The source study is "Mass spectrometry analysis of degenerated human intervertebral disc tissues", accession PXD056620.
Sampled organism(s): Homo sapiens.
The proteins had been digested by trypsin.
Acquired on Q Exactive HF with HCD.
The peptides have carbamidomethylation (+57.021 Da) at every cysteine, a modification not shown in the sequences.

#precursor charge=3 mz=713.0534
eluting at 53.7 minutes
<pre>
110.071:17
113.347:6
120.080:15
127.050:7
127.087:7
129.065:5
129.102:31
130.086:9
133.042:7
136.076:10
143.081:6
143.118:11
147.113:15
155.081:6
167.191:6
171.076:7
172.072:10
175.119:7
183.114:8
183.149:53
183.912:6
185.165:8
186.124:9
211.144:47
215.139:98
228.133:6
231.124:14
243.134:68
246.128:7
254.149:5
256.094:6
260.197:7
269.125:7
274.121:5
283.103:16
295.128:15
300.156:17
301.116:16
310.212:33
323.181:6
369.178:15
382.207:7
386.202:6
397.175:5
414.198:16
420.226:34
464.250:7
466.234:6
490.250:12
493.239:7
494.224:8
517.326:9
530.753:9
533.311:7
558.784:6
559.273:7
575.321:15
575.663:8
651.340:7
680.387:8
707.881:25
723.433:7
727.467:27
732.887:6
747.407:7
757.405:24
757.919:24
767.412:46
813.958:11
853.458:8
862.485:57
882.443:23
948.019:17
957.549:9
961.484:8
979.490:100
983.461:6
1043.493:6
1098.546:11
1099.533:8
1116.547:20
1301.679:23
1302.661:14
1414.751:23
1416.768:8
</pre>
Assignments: y1 at 147.11, y2 at 260.20, y3 at 420.23, y4 at 533.31, y5 at 680.39, y6 at 767.41, y7 at 882.44, y8 at 979.49, y8^2 at 490.25, y9 at 1116.55, y9^2 at 558.78, y11 at 1301.68, y11^2 at 651.34, y12 at 1414.75, y12^2 at 707.88, y13^2 at 757.41, y14^2 at 813.96, y15^2 at 862.49, y17^2 at 948.02, b2 at 243.13, b3 at 300.16, b4 at 414.20, y1-H2O at 129.10, y1-NH3 at 130.09, y8-H2O at 961.48, y9-H2O at 1098.55, y9-NH3 at 1099.53, b4-NH3 at 397.18, b5-H2O at 493.24, b5-NH3 at 494.22, a2 at 215.14, a4 at 386.20, int. GN at 172.07, int. PI-CO at 183.15, int. GK at 186.12, int. PI at 211.14, int. IC-CO at 246.13, int. GNP at 269.13, int. IC at 274.12, int. EGN-H2O at 283.10, int. EGN at 301.12, int. PIV at 310.21, int. GKH at 323.18, int. GNPI at 382.21, H immonium at 110.07, F immonium at 120.08, C(cam) immonium at 133.04
ID: LEGNPIVLGKHPN(+0.98)SFICLK (prob. 0.99)
Modifications: deamidation on N13 | Chemical formula: C97H157N25O27S | Theoretical neutral mass: 2136.1401 Da | Precursor error: -0.8 ppm | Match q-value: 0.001 | From protein: Mimecan (OGN, P20774) | Protein's organism: Homo sapiens | Residues the ladder does not order: L1-E2, G9-K10